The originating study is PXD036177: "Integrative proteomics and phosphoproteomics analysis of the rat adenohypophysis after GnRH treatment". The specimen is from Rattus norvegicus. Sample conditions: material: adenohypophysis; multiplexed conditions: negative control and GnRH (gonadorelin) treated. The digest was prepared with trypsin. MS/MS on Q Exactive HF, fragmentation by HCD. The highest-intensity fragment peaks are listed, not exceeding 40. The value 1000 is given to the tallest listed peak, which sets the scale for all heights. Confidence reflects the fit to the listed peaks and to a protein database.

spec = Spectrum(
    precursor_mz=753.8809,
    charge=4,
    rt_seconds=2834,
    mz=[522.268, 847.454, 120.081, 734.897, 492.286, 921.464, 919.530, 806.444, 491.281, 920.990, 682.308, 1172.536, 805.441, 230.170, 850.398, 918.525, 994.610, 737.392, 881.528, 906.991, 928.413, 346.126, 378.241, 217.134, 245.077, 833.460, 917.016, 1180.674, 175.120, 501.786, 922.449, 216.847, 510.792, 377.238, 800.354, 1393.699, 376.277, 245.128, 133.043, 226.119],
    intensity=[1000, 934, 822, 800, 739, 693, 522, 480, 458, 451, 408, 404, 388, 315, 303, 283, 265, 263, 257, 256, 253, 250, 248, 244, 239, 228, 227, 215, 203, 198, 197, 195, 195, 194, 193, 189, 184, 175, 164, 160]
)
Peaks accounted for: 120.081 F immonium, 175.120 y1, 230.170 cleaved tag, 522.268 y4, 734.897 b11 2+, 800.354 y6, 847.454 b13 2+, 920.990 b14 2+, 928.413 y7, 1172.536 y9
Ranking:
- [TMT6plex]-LVEVGTEREPEPQFPFQYDPSYR	90%
Modified residues: a TMT 6/10/11-plex tag on the N-terminus
Formula: C135[13C]4H203N32[15N]O42
Error: +2.6 ppm
Explained intensity: 38%
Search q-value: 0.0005
Protein: G-protein coupled receptor-associated sorting protein 1 (Gprasp1, Q920R4)
Residues: 1047-1069
Protein's organism: Rattus norvegicus
Observed mass: 3011.494 Da